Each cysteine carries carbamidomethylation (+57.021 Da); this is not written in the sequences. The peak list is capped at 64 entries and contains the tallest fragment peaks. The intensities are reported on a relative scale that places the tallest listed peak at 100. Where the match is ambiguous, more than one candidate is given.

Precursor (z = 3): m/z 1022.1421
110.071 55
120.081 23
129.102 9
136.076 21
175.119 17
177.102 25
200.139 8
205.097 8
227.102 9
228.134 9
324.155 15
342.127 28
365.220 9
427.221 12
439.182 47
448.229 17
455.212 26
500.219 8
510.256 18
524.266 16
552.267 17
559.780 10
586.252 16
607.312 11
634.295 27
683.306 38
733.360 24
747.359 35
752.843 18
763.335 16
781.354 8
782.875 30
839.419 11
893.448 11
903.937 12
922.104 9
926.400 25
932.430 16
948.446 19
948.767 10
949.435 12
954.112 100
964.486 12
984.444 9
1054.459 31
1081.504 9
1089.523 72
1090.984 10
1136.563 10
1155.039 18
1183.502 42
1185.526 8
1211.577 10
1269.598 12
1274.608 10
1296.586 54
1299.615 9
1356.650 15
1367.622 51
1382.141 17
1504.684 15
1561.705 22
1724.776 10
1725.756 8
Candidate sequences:
  GFPPEDLMPLATAYGHALEQYEGESWR | 99%
Mods: none
Theoretical neutral mass: 3063.4073 Da
Intensity explained: 69%
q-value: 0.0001
Source protein: Endoplasmic reticulum protein SC65 (P3h4, Q8K2B0)
Species: Mus musculus
Precursor neutral mass: 3063.404 Da
Order taken from the database: G1-F2, P4-D6, L10-A13, G23-E24, S25-W26
Peak labels:
110.071 → imm H
120.081 → imm F
136.076 → imm Y
175.119 → y1+
177.102 → a2+
205.097 → b2+
227.102 → internal PE
324.155 → internal PPE
342.127 → internal PED
439.182 → internal PPED
448.229 → y3+
455.212 → internal PEDL
552.267 → internal PPEDL
586.252 → internal PEDLM
634.295 → y5+
683.306 → internal PPEDLM
752.843 → y12++
763.335 → y6+
781.354 → y13++
926.400 → y7+
954.112 → y25+++
984.444 → b9+
1054.459 → y8+
1089.523 → y19++
1155.039 → y20++
1183.502 → y9+
1211.577 → y21++
1296.586 → y10+
1367.622 → y11+
1382.141 → y24++
1504.684 → y12+
1561.705 → y13+
1724.776 → y14+

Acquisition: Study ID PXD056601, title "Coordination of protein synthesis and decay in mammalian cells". Species: Mus musculus. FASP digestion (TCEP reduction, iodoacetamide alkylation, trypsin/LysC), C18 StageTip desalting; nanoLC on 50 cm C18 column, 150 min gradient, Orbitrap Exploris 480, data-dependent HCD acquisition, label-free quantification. Peptides were produced with trypsin as the protease. Instrument: Orbitrap Exploris 480 (fragmentation by HCD).